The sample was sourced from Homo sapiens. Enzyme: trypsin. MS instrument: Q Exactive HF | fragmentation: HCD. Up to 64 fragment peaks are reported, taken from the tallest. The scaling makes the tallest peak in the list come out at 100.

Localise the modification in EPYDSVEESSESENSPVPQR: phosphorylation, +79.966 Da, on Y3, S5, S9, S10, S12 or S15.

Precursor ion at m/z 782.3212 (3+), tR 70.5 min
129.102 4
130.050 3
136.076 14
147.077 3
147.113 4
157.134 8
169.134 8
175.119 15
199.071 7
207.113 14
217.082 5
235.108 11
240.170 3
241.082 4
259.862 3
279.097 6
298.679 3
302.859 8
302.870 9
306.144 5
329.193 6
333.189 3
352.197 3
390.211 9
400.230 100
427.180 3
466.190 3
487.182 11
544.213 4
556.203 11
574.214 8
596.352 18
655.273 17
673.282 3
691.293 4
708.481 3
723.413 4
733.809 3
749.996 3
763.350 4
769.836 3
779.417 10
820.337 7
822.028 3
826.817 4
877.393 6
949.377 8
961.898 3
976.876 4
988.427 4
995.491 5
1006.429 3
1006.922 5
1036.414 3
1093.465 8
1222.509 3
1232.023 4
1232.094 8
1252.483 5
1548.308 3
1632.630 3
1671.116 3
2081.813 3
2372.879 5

The modified residue is S15: EPYDSVEESSESENS(+79.97)PVPQR. Evidence: y6 at 763.350, y7 at 877.393 and y8 at 1006.429. Fits S15. Does not fit S12. Ion evidence (y7 at 877.393, y9 at 1093.465 and b11 at 1252.483) fits S15, not S10. The assignment to S15 agrees with y11^2 at 655.273, y7 at 877.393 and y9 at 1093.465, while the assignment to S9 does not.

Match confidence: 99%
What each peak is: 175.119 = y1 +R, 400.230 = y3 +PQ, 596.352 = y5 +PV, 298.679 = y5^2, 763.350 = y6 +S(+79.97), 877.393 = y7 +N, 1006.429 = y8 +E, 1093.465 = y9 +S, 1222.509 = y10 +E, 655.273 = y11^2 +S, 691.293 = b6, 820.337 = b7 +E, 949.377 = b8 +E, 1036.414 = b9 +S, 1252.483 = b11 +SE, 333.189 = y6-98^2, 779.417 = y7-98, 390.211 = y7-98^2, 988.427 = y8-18, 995.491 = y9-98, 487.182 = b4-18, 574.214 = b5-18, 673.282 = b6-18, 199.071 = ES-18 internal, 217.082 = ES internal, 279.097 = YD internal, 136.076 = immonium Y